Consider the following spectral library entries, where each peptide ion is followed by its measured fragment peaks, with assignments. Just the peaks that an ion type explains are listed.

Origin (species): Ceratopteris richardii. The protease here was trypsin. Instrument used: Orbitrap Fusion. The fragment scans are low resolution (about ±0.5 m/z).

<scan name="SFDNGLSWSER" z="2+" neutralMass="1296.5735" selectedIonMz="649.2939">
<mz>391.22 577.30 640.38 664.24 665.20 817.39 889.41 907.50 948.45 1063.52 1123.40</mz>
<height>22 22 100 45 14 11 11 13 13 27 15</height>
<assignment>"y3" "y4" "precursor-H2O²⁺" "y5" "y5+i" "y7-NH3" "b8-H2O" "b8" "y8" "y9" "b10"</assignment>
</scan>
Chance of being right: 99%

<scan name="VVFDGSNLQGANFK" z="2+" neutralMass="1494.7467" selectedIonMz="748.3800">
<mz>408.24 536.28 649.68 664.37 777.53 832.43 943.66 960.43 1035.58 1036.67 1088.53 1150.65 1297.58 1298.51</mz>
<height>17 75 100 35 19 24 16 30 32 20 15 27 32 17</height>
<assignment>"y3" "y5" "y12²⁺" "y6" "y7" "b8" "b9-NH3" "b9" "y10" "y10+i" "b11" "y11" "y12" "y12+i"</assignment>
</scan>
Chance of being right: 99%

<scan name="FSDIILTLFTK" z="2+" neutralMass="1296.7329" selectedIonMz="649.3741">
<mz>435.32 463.23 548.39 576.49 609.45 722.33 723.53 835.48 903.63 1063.69</mz>
<height>66 43 37 46 79 100 57 94 40 33</height>
<assignment>"a4" "b4" "a5" "b5" "y5" "y6" "y6+i" "y7" "b8" "y9"</assignment>
</scan>
Chance of being right: 99%

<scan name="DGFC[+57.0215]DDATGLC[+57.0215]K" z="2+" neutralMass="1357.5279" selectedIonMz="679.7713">
<mz>520.20 578.25 593.68 594.79 631.45 747.23 862.36 879.55 1034.47 1039.41 1052.26</mz>
<height>5 8 11 100 6 5 7 16 5 8 7</height>
<assignment>"y9²⁺" "y5" "y10²⁺" "b5" "y6-H2O" "y7-NH3" "y8-NH3" "y8" "b10-H2O" "y9" "b10"</assignment>
</scan>
Chance of being right: 99%